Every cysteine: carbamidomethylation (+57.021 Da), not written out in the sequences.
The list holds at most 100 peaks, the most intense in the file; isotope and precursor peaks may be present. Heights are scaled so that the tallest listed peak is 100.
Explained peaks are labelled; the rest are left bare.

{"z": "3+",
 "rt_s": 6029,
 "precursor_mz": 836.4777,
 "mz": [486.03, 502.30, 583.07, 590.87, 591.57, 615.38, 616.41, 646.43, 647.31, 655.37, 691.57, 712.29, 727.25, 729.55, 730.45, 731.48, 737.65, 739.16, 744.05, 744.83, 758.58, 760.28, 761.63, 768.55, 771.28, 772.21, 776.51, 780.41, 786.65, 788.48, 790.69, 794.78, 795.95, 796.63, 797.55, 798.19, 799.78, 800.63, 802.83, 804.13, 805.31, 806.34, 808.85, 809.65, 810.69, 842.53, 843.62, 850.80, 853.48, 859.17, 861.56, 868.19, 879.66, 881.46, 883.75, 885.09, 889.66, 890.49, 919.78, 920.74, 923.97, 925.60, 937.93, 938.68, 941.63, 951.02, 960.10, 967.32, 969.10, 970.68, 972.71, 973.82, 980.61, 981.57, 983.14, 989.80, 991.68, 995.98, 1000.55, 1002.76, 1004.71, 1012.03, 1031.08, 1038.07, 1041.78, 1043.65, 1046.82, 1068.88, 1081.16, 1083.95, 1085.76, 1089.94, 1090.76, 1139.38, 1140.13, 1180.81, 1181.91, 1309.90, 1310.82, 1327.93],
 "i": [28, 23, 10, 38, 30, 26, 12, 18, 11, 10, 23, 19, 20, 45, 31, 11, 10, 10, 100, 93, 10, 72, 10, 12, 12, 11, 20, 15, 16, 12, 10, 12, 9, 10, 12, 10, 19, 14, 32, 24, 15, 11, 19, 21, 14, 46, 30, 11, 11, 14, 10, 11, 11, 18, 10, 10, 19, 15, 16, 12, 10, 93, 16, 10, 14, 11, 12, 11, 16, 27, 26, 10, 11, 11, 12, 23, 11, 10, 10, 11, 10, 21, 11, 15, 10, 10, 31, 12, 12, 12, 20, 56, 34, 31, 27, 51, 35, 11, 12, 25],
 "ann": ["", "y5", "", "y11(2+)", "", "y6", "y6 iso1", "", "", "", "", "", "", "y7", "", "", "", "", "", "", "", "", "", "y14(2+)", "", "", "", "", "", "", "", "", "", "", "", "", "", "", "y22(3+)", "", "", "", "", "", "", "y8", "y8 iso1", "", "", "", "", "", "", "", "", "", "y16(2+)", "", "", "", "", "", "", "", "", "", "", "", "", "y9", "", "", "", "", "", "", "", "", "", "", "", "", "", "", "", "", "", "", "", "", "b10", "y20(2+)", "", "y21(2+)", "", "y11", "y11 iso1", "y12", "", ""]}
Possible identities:
- TEVSNKAELLLEPLKLNLGGNVR [0.99]
Modified residues: none; Chemical formula: C110H191N31O35; Calculated mass: 2506.4119 Da; Matched intensity: 25%; Source protein: Apolipoprotein B (APOB, A0A8V0XV56); Location: 1798-1820; Taxon: Gallus gallus; Stretches of unproven order: S4-A7, E8-L9, P13-L14, G19-R23

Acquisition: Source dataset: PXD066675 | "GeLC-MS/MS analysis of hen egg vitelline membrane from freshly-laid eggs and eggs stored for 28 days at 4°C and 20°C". The material is from Gallus gallus. Conditions of this sample: strain: Lohmann Tradition laying hens; material: egg vitelline membrane; time: 0 days (freshly laid); treatment: none (freshly laid). The protein sample was treated with trypsin for digestion. The peptides were measured on LTQ Orbitrap Velos. Fragments were measured at unit resolution, so match them within 0.5 m/z.